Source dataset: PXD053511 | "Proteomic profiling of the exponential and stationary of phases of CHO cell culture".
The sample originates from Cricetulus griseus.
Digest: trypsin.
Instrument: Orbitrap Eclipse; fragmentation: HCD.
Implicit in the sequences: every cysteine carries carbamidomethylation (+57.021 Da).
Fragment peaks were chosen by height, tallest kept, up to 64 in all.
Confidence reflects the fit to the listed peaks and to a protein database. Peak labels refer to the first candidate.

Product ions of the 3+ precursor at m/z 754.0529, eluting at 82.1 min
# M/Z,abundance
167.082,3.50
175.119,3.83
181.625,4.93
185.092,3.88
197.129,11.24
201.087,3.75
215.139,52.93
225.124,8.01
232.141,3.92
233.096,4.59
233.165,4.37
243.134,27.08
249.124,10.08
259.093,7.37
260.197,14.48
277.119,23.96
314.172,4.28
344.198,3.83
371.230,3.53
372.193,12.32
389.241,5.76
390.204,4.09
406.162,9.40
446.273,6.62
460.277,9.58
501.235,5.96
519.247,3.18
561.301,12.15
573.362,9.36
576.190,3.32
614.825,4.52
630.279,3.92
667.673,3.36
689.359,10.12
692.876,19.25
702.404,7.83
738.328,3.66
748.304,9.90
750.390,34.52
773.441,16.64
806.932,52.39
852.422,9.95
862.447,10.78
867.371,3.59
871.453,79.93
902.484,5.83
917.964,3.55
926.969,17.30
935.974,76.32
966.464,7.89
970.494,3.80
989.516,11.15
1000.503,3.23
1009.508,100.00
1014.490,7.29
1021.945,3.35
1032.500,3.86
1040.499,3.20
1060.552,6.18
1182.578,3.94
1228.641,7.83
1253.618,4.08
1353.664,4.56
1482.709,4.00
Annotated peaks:
  201.087 EA internal
  215.139 a(2)
  225.124 b(2)-18
  243.134 b(2)
  249.124 FE-28 internal
  259.093 EE internal
  260.197 y(2)
  277.119 FE internal
  314.172 AEL internal
  371.230 y(3)-18
  372.193 b(3)-18
  389.241 y(3)
  390.204 b(3)
  406.162 FEE internal
  460.277 y(4)
  501.235 b(4)-18
  519.247 b(4)
  573.362 y(5)
  614.825 y(12)^2
  630.279 b(5)-18
  692.876 y(13)^2
  702.404 y(6)
  750.390 y(14)^2
  773.441 y(7)
  806.932 y(15)^2
  862.447 y(16)-18^2
  871.453 y(16)^2
  902.484 y(8)
  926.969 y(17)-18^2
  935.974 y(17)^2
  989.516 y(9)
  1000.503 y(18)-18^2
  1009.508 y(18)^2
  1014.490 b(8)-18
  1032.500 b(8)
  1060.552 y(10)
  1182.578 b(10)-18
  1228.641 y(12)
  1253.618 b(11)-18
Rank 1: ELFEELDRPAASEAELAELK
Chance of being right: 99%
Lower-ranked matches: nothing close
Molecular formula: C99H158N24O36
Monoisotopic mass: 2259.1271 Da
Mass error: +4.3 ppm
Share of listed intensity explained: 83%
Backbone bonds with an ion: 16 of 19
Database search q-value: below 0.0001
Protein: Activating signal cointegrator 1 complex subunit 3 (Dhx37, A0A8C2MBM7)
Species: Cricetulus griseus
Stretches of unproven order: E1-L2, P9-A10, L19-K20